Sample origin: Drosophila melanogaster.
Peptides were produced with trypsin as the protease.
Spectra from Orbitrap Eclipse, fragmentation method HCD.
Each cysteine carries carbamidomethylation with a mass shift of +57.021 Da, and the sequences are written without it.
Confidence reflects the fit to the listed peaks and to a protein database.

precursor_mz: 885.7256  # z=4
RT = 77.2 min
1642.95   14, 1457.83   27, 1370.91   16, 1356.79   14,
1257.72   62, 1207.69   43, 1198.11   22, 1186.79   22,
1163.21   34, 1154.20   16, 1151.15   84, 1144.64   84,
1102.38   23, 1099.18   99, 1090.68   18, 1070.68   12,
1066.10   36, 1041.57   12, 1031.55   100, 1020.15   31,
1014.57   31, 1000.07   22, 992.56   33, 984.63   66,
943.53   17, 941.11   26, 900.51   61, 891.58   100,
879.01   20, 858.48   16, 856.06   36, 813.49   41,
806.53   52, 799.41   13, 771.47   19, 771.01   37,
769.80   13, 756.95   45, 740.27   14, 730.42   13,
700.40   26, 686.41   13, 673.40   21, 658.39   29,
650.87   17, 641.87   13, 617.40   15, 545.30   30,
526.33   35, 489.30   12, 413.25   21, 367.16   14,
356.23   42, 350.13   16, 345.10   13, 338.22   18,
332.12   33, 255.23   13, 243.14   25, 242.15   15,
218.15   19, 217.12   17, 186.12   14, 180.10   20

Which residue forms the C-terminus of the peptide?
That is lysine (K).

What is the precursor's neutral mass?
3538.873 Da; that is (m/z − 1.00728) times 4.

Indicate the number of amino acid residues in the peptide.
Residue count: 33.

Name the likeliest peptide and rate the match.
DSFCTFNDDIQGTASVAVAGLLASLKIKKTQLK
Confidence: near certain

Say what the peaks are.
891.58 y17++, 1099.18 y22++, 984.63 y19++, 806.53 y15++, 771.01 y14++, 856.06 y16++, 1163.21 y23++, 332.12 b3-H2O, 1020.15 y20++, 941.11 y18++, 1102.38 b9, 1186.79 y10, 1090.68 y22-NH3++, 1154.20 y23-H2O++, 1370.91 y12, 350.13 b3, 617.40 y5, 242.15 internal AVA, 740.27 b6-H2O, 345.10 internal NDD, 489.30 y4, 1070.68 y21++
Probable co-eluting peptide: GGKIGLFGGAGVGKTVLIMELINNVAK, charge 3, m/z 886.18; its peaks: 218.15 y2, 243.14 b3, 356.23 b4, 413.25 b5, 526.33 b6, 545.30 y5, 658.39 y6, 673.40 b7, 730.42 b8, 771.47 y7, 858.48 b10, 900.51 y8, 1014.57 b12, 1031.55 y9, 1144.64 y10, 1257.72 y11, 1356.79 y12, 1457.83 y13, 1642.95 y15